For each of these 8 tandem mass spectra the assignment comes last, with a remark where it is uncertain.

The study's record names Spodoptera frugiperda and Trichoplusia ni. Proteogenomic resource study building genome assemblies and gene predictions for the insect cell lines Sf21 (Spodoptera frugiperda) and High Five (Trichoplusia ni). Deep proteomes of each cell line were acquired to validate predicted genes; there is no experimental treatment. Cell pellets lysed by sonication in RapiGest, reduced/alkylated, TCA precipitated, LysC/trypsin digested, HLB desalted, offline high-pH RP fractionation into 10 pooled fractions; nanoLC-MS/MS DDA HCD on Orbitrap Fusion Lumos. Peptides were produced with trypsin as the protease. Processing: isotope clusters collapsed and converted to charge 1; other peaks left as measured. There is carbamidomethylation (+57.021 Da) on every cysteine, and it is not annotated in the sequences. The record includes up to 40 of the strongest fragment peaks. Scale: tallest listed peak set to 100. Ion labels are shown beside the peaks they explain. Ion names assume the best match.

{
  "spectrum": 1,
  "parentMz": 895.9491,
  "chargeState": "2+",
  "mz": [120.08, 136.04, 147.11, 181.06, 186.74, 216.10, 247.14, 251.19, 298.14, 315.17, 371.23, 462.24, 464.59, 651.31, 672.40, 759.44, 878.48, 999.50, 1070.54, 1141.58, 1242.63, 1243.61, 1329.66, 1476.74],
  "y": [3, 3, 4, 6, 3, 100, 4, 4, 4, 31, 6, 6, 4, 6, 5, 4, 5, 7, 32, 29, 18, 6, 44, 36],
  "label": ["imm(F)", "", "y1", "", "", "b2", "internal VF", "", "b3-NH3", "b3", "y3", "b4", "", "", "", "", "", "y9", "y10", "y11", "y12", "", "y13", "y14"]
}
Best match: SQVFSTAADGQTQVE[Dehydrated]IK
Chance of being right: 40%
Alternative assignments: SQVFSTAADGQT[Dehydrated]QVEIK (prob. 25%); SQVFSTAAD[Dehydrated]GQTQVEIK (prob. 20%)

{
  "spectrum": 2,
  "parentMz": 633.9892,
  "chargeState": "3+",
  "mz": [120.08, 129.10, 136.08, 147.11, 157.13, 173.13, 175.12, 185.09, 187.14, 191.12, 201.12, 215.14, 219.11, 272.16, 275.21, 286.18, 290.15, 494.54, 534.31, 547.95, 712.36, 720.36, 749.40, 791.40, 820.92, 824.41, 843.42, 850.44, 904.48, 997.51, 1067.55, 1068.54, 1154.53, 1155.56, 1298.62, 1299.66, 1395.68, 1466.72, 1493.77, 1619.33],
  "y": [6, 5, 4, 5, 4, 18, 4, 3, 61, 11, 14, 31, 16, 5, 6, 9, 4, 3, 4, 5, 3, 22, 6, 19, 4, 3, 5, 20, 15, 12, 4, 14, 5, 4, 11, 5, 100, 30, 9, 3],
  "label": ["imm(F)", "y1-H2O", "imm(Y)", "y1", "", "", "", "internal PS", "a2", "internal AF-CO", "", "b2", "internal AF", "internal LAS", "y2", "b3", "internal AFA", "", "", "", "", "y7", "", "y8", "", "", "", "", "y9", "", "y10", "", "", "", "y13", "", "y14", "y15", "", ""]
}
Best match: TLAFAPSGSYLASAGDDKK as its M+1 isotope
Chance of being right: 99%
Alternative assignments: none close
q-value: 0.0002
From protein: TAF5-like RNA polymerase II p300/CBP-associated factor-associated factor 65 kDa subunit 5L (LOC113496328, A0A7E5VSG9)
Residues: 528-546
Order taken from the database: T1-L2, S7-S9, S13-D17

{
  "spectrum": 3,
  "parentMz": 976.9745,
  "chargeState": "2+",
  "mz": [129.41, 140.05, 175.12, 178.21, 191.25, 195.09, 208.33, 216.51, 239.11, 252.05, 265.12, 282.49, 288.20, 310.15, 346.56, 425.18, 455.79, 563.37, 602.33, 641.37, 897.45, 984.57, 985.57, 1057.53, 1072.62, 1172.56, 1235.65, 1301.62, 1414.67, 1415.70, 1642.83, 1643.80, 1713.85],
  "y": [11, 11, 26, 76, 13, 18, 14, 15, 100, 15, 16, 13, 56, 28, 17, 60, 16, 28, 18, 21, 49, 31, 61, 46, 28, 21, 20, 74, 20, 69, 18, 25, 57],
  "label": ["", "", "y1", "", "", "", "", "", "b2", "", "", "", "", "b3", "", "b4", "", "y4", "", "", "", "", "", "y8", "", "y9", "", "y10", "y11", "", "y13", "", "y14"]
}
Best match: THADIIEDYTDDFIKR as its M+1 isotope
Chance of being right: 99%
Alternative assignments: none close
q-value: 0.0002
From protein: Uridine 5'-monophosphate synthase (LOC113492106, A0A7E5VAA5)
Residues: 272-287
Order taken from the database: T1-H2, Y9-D12, F13-K15

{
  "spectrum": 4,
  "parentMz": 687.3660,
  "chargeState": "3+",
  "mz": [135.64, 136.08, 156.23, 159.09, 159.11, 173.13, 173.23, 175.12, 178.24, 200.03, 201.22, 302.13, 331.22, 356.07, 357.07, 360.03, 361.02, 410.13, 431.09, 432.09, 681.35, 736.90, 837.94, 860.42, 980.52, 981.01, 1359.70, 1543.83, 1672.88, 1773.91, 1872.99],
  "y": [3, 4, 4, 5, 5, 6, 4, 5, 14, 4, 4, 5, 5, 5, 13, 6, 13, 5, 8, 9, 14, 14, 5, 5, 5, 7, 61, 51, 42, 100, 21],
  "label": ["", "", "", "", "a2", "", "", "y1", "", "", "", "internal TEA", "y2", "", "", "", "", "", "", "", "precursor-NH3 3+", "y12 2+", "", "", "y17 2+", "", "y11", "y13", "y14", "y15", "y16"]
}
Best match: VSVTEALPTIFTNEPERR as its M+1 isotope
Chance of being right: 99%
Alternative assignments: none close
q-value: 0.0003
From protein: Uncharacterized protein LOC113492339 isoform X1 (LOC113492339, A0A7E5VBF2)
Residues: 589-606
Order taken from the database: P8-E16

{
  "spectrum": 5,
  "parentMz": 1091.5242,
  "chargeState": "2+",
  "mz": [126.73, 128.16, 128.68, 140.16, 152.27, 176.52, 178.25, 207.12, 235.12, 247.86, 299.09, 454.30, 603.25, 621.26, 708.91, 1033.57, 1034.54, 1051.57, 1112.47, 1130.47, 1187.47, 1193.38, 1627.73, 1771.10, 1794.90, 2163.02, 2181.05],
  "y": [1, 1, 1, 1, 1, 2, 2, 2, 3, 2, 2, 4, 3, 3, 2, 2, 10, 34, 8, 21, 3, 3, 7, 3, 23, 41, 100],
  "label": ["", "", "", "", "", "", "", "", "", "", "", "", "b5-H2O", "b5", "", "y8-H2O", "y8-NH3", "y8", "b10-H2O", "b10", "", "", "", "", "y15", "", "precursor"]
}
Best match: EQEPHPEPADPVREFFTR as its M+1 isotope
Chance of being right: 60%
Alternative assignments: none close

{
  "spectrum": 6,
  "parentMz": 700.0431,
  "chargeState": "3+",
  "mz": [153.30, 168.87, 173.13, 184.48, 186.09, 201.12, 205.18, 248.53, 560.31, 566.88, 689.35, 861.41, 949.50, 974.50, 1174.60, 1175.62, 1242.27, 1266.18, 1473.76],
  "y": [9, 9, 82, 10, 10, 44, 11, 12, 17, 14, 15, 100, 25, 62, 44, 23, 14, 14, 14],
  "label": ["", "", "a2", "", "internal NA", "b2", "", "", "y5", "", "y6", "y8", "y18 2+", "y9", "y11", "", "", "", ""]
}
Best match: TVLTTLSHASILGN[Deamidated]ENAISR
Chance of being right: 90%
Alternative assignments: none close
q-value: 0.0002
Order taken from the database: T1-V2, L3-A9, S10-I11, G13-N14, N16-R20

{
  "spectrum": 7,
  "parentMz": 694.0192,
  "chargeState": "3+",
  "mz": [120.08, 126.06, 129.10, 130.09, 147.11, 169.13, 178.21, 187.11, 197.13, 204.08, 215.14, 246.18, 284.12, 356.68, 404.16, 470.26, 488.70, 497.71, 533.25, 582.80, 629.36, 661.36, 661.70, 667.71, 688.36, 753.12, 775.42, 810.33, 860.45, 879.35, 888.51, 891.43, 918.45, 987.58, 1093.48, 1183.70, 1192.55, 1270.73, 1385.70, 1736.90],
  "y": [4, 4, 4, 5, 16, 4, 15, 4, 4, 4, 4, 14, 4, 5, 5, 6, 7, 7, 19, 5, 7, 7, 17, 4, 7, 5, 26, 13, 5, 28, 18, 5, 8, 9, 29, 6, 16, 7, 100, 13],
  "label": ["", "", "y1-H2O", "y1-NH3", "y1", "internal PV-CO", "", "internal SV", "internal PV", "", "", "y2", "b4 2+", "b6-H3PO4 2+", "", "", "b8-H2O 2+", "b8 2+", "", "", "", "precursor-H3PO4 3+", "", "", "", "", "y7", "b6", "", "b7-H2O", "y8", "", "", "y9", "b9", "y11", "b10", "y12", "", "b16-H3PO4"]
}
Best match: RRSS[Phospho]QDSPVVLSVIDDVK
Chance of being right: 20%
Alternative assignments: RRS[Phospho]SQDSPVVLSVIDDVK (prob. 20%); RRS[Phospho]SQDSPVVLSVLDDVK (prob. 20%)

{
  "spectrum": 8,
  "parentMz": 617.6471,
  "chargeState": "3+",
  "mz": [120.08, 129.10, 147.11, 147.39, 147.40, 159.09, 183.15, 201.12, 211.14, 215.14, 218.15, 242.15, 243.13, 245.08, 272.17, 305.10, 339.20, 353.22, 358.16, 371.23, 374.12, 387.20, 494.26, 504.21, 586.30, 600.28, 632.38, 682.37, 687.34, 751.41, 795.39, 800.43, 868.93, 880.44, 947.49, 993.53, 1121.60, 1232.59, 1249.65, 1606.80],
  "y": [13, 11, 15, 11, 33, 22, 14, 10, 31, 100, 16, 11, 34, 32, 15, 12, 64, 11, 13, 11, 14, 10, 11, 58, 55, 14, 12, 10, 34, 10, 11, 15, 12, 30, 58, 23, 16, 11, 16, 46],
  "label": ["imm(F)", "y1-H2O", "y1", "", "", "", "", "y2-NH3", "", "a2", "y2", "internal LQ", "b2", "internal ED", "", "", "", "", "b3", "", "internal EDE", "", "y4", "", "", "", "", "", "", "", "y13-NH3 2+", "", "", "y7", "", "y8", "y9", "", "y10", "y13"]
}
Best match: LEDELQQIEEKFEAK as its M+2 isotope
Chance of being right: 99%
Alternative assignments: none close
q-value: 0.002
Order taken from the database: L1-E2, E4-L5, E9-K11, F12-E13